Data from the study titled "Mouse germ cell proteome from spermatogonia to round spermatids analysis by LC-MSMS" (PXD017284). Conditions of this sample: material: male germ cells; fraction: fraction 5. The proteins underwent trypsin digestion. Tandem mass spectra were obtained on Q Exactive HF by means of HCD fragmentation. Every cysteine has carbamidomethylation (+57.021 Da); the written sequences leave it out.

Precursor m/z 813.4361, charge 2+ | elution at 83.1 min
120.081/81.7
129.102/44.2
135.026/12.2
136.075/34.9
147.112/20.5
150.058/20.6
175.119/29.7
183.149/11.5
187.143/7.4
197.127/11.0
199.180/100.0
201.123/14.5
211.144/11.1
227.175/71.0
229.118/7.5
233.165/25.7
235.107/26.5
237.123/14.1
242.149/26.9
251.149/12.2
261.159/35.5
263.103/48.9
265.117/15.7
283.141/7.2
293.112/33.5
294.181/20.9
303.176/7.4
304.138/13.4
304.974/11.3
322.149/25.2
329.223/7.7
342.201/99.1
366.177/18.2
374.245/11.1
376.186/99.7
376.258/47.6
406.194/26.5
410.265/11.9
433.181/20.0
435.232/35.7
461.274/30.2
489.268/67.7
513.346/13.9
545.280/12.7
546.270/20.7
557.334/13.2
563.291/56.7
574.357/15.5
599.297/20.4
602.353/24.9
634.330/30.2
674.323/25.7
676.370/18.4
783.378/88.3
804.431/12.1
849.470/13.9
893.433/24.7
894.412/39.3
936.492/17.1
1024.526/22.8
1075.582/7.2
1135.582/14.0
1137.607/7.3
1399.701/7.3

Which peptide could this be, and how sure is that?
LLDFLLQPSHLQAM - firm

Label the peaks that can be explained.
{"120.08": "immonium F", "150.06": "y1", "199.18": "a2", "201.12": "internal LD-28", "227.18": "b2", "229.12": "internal LD", "233.17": "internal FL-28", "235.11": "internal DF-28", "242.15": "internal LQ", "251.15": "internal HL", "261.16": "internal FL", "263.10": "internal DF", "304.14": "internal PSH-18", "322.15": "internal PSH", "342.20": "b3", "374.25": "internal FLL", "376.19": "internal LDF", "435.23": "internal PSHL", "461.27": "a4", "489.27": "b4", "563.29": "internal PSHLQ", "574.36": "a5", "599.30": "y5", "602.35": "b5", "634.33": "y11-17(2+)", "783.38": "y7", "804.43": "p-18(2+)", "893.43": "y8-18", "894.41": "y8-17", "1024.53": "y9", "1137.61": "y10", "1399.70": "y12"}